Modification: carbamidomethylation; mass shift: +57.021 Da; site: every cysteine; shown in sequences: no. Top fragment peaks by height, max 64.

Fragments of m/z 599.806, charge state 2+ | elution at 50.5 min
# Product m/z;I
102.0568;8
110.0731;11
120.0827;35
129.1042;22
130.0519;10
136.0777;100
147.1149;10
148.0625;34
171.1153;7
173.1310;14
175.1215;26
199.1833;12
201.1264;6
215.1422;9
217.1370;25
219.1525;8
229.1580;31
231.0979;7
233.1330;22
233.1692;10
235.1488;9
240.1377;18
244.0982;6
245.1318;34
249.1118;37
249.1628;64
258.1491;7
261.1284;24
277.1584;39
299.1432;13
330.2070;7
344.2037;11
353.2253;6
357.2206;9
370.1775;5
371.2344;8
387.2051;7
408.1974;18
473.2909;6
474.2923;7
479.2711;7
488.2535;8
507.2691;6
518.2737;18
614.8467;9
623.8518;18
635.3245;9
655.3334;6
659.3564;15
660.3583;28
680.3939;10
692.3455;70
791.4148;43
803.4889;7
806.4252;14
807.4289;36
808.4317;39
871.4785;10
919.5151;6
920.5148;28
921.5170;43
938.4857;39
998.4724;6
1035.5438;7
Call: YPFVGFTPDR (0.99)
Modifications: none
Elemental formula: C58H79N13O15
Share of listed intensity explained: 37%
Cleavages seen: 8 of 9
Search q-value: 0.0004
Order not fixed by the main ion series: P8-D9
Fragment annotation: Imm-Y (136.0777), y6 (692.3455), y7 (791.4148), y8 (938.4857), Imm-F (120.0827), y1 (175.1215), b2 (261.1284), a2 (233.1330), y9^2 (518.2737), b3 (408.1974), internal PFV (344.2037), y5 (635.3245), y4 (488.2535), y9 (1035.5438), y3 (387.2051), a4 (479.2711), b4 (507.2691), y3-NH3 (370.1775)

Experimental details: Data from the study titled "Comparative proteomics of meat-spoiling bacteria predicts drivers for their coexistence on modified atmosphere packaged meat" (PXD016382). The sample: material: bacterial cells; medium: meat simulation medium; time: exponential growth phase. The peptides come from proteins digested with trypsin. Instrument used: Q Exactive HF-X. Fragmentation used: HCD.